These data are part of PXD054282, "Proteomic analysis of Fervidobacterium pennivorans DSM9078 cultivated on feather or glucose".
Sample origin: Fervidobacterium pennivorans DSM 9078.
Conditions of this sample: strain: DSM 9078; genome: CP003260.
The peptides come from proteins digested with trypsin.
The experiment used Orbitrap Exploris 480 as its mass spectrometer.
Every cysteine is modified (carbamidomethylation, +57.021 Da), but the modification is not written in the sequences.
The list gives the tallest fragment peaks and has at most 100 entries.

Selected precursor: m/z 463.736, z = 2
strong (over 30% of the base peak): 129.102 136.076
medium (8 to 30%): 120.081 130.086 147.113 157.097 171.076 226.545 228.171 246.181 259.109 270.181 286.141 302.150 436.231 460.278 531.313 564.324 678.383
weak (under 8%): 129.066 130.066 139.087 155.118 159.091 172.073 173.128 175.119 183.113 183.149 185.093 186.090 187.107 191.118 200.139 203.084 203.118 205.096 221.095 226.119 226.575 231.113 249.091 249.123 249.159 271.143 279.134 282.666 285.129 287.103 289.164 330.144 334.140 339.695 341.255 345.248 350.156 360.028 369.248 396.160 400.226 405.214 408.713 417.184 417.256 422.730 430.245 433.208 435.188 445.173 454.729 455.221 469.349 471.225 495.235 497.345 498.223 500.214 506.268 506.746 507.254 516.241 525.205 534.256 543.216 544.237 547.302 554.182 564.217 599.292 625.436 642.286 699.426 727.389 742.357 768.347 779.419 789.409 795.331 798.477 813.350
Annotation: 120.081 immonium F, 129.102 y1-H2O, 130.086 y1-NH3, 147.113 y1, 185.093 b2-CH4SO, 221.095 a2, 228.171 y2-H2O, 246.181 y2, 249.091 b2, 286.141 int. ADV, 334.140 int. FAD, 339.695 y6^2, 345.248 y3, 396.160 b3, 433.208 int. FADV, 435.188 int. TFAD, 454.729 p-H2O^2, 455.221 p-NH3^2, 460.278 y4, 531.313 y5, 564.217 b5-H2O, 678.383 y6
Top hit: M[Oxidation]TFADVVK (near certain)
Mods: oxidation on M1 | Explained intensity: 46% | Cleavages seen: 6 of 7 | Source protein: Tyrosine--tRNA ligase (tyrS, H9UEM8) | Protein positions: 133-140 | Precursor neutral mass: 925.457 Da | Order not shown by the fragments: M1-T2